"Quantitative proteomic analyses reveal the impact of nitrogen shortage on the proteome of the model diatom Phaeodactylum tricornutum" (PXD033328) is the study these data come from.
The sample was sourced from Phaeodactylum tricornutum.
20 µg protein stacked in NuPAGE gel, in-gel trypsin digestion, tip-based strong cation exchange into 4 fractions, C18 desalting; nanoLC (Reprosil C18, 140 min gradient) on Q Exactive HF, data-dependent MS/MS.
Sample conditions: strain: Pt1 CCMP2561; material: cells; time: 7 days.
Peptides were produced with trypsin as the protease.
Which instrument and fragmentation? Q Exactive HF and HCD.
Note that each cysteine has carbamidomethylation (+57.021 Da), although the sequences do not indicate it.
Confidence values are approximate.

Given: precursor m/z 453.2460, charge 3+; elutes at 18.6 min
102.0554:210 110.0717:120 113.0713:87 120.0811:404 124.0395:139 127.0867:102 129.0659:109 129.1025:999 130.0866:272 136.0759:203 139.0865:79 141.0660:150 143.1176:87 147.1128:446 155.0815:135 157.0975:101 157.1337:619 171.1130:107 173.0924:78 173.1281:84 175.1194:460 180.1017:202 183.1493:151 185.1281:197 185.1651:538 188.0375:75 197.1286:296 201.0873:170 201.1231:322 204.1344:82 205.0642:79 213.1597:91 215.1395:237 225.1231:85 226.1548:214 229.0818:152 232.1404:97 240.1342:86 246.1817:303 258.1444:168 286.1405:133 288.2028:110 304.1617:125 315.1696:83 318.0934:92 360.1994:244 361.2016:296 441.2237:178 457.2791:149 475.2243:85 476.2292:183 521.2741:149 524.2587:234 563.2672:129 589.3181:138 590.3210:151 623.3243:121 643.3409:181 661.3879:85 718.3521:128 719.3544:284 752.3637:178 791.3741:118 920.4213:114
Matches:
- VLPKEEVSDDVK, 99%
PTMs: none | Theoretical neutral mass: 1356.7137 Da | Share of listed intensity explained: 27% | Protein's organism: Phaeodactylum tricornutum | Order not fixed by the main ion series: V1-L2, P3-K4, E6-V7, S8-D10
Peak assignments: 129.1025 (y_1-H2O); 185.1651 (a_2); 147.1128 (y_1); 246.1817 (y_2); 130.0866 (y_1-NH3); 102.0554 (imm. E); 563.2672 (y_5); 791.3741 (y_7); 920.4213 (y_8); 318.0934 (int SDD); 213.1597 (b_2)